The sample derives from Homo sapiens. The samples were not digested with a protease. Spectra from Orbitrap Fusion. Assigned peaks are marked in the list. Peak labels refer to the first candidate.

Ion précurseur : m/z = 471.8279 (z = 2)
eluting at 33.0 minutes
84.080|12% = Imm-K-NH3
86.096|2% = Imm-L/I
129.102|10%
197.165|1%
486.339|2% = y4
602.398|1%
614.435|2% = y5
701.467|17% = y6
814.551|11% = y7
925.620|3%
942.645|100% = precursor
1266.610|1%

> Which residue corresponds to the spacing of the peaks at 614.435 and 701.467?
Observed 87.032, residue mass 87.032, matched to serine (S).

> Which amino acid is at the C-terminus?
Valine [V].

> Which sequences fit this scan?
{"KLSKIRVV": "almost certain"}

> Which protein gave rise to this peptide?
Large ribosomal subunit protein uL29 (RPL35, P42766), residues 43 to 50.